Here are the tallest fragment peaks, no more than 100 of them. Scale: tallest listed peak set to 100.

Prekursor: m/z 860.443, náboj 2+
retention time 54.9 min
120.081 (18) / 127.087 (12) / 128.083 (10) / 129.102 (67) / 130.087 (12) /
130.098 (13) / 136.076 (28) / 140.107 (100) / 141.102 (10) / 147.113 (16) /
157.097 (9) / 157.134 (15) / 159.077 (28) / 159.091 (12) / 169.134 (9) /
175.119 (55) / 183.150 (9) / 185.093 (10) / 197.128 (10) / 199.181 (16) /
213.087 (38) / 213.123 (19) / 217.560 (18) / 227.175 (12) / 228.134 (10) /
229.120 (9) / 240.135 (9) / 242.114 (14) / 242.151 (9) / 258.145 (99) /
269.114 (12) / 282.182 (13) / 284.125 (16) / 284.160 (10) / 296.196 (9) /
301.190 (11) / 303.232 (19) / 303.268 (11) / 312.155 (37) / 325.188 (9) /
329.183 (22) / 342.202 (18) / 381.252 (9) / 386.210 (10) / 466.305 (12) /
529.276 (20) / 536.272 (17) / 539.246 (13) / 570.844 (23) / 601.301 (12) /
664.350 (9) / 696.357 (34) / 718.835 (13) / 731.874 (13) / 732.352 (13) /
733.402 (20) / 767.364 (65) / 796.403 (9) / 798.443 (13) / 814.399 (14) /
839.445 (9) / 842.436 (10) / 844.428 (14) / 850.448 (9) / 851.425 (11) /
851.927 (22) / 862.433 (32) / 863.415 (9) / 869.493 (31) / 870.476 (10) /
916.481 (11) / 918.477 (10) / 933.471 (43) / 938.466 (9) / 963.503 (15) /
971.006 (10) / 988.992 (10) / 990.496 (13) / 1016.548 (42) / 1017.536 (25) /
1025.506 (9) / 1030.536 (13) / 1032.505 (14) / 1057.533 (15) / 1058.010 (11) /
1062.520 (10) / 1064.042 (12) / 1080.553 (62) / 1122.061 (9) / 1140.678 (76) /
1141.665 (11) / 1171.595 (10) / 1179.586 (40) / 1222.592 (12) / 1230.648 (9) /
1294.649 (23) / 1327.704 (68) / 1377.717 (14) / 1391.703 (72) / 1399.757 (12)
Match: TGVAPDVFAENM[Oxidation]K[Propionyl]LR
Estimated confidence: 90%
PTMs: oxidation on M12 and propionylation on K13 | Formula: C75H122N20O24S | Matched intensity: 34% | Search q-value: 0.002 | Source protein: Hydroxymethylglutaryl-CoA synthase, cytoplasmic (HMGCS1, Q01581) | Residues: 416-430 | Species: Homo sapiens | Precursor neutral mass: 1718.871 Da | Order taken from the database: T1-G2, D6-V7, F8-E10, N11-L14
Ion assignments:
* 120.081 = imm. F
* 159.077 = b2
* 175.119 = y1
* 228.134 = int. GVA
* 240.135 = b3-H2O
* 258.145 = b3
* 284.125 = int. APD
* 301.190 = a4
* 312.155 = int. PDV
* 325.188 = int. GVAP
* 329.183 = b4
* 696.357 = y11^2+
* 731.874 = y12^2+
* 733.402 = y5
* 798.443 = y6-CH4SO
* 851.927 = precursor-NH3^2+
* 1016.548 = y8-CH4SO
* 1080.553 = y8
* 1230.648 = y10-CH4SO
* 1294.649 = y10
* 1327.704 = y11-CH4SO
* 1391.703 = y11

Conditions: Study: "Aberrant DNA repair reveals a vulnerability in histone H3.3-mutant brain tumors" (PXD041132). Sample origin: Homo sapiens. Sample conditions: strain: U2OS; material: cells (histone gel bands from total extract). Proteins were proteolysed with trypsin. How were the spectra acquired? On Q Exactive HF, using HCD.